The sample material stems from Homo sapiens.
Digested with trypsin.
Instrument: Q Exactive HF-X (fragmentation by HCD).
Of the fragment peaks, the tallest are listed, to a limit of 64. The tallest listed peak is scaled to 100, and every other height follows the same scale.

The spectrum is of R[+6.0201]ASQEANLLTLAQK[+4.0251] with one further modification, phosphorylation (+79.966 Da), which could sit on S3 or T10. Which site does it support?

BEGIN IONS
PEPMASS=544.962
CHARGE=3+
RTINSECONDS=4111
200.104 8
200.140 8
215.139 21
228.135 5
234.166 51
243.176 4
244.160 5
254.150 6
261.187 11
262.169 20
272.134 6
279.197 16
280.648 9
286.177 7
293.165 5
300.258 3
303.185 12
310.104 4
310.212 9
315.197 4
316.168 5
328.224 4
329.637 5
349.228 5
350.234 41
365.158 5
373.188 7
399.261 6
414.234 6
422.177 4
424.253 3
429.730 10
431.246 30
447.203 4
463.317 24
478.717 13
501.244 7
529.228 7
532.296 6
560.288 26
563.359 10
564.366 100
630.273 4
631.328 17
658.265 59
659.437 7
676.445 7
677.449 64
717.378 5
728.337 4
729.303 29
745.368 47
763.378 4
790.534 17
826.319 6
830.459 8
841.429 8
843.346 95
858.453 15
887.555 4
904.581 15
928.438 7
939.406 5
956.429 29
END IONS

The peptide is R[+6.0201]AS[+79.9663]QEANLLTLAQK[+4.0251], with the modification on S3. The ion evidence from y5 at 564.366, y6 at 677.449 and b7 at 843.346 matches a modified S3 and not a modification on T10.

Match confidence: 99%
Peak identities: AQ internal = 200.104; NL-CO internal = 200.140; LT internal = 215.139; NL internal = 228.135; b2 = 234.166; y2-H2O = 261.187; y2-NH3 = 262.169; y2 = 279.197; b5-H3PO4++ = 280.648; TLA internal = 286.177; b3-H3PO4 = 303.185; LLT-H2O internal = 310.212; b6-H3PO4++ = 316.168; LLT internal = 328.224; b5++ = 329.637; y3 = 350.234; b6++ = 365.158; b7-H3PO4++ = 373.188; LTLA internal = 399.261; TLAQ internal = 414.234; b7++ = 422.177; b8-H3PO4++ = 429.730; b4-H3PO4 = 431.246; y4 = 463.317; b8++ = 478.717; b4 = 529.228; b5-H3PO4 = 560.288; y5 = 564.366; a5 = 630.273; b6-H3PO4 = 631.328; b5 = 658.265; y6-H2O = 659.437; y6 = 677.449; b6 = 729.303; b7-H3PO4 = 745.368; y7 = 790.534; b7-NH3 = 826.319; b7 = 843.346; b8-H3PO4 = 858.453; y8-NH3 = 887.555; y8 = 904.581; a8 = 928.438; b8-NH3 = 939.406; b8 = 956.429